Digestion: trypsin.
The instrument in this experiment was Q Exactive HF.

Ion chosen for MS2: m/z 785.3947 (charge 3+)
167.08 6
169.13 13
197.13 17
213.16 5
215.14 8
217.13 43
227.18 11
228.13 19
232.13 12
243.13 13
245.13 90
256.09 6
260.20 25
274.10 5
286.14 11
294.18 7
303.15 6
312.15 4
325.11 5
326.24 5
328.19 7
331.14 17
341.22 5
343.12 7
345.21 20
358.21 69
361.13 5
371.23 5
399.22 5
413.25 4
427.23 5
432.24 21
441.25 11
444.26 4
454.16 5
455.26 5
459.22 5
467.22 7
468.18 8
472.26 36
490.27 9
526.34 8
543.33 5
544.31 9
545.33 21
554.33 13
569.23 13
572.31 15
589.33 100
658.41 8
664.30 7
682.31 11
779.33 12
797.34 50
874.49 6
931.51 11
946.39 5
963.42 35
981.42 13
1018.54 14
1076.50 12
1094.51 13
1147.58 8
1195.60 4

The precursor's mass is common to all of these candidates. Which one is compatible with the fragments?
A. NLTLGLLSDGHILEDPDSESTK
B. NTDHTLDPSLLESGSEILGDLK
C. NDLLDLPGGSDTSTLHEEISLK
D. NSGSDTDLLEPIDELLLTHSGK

Choice B (NTDHTLDPSLLESGSEILGDLK).

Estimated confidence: 99%
Assigned peaks: y2 260.20, y4 432.24, y5 545.33, y6 658.41, y8 874.49, y9 931.51, y10 1018.54, y11 1147.58, b4 468.18, b5 569.23, b6 682.31, b7 797.34, b9 981.42, b10 1094.51, b6-H2O 664.30, b7-H2O 779.33, b9-H2O 963.42, b10-H2O 1076.50, int ESG-H2O 256.09, int ESG 274.10, int LGD 286.14, int ESGS 361.13, int ILGD 399.22, int DHTL 467.22